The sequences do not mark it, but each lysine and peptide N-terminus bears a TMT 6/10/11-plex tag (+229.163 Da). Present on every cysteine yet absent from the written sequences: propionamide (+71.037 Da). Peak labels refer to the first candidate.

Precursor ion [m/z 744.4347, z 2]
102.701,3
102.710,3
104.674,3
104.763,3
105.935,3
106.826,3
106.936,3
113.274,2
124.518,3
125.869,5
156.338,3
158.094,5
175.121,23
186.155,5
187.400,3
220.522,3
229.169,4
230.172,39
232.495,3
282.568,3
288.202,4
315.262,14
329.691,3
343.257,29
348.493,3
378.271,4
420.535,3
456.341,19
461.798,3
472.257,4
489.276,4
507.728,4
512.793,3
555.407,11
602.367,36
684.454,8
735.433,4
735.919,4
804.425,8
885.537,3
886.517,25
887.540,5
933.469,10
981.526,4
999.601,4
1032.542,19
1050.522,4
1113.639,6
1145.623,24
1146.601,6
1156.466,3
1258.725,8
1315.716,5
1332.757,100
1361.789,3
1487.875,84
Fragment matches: y(1) +R (175.12), y(2) +I (288.20), y(4) +NS (489.28), y(5) +I (602.37), y(7) +SD (804.43), y(8) +E (933.47), y(9) +V (1032.54), y(10) +L (1145.62), b(1) +L (343.26), b(2) +L (456.34), b(3) +V (555.41), b(4) +E (684.45), b(6) +SD (886.52), b(7) +I (999.60), b(8) +N (1113.64), y(1)-17 (158.09), y(4)-17 (472.26), a(1) (315.26), p-18^2 (735.43), p-17^2 (735.92), p (1487.88), cleaved tag (230.17)
Match: LLVESDINSIR - 0.99
Molecular formula: C62[13C]4H115N16[15N]O21
Calculated mass: 1486.8558 Da
Bonds covered: 9 of 10
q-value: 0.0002

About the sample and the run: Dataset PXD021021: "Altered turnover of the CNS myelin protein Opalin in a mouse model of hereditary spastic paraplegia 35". In terms of species, the sample is from Mus musculus. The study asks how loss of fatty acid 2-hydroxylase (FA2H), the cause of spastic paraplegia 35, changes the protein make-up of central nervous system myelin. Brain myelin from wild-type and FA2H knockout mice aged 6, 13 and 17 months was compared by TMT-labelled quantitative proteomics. Sample details: material: brain myelin; mixed conditions: wild type and FA2H knockout at 6, 13 and 17 months. Proteolysis: trypsin. The instrument in this experiment was LTQ Orbitrap Velos. Fragment m/z values are singly charged equivalents where a charge could be assigned, and as recorded otherwise.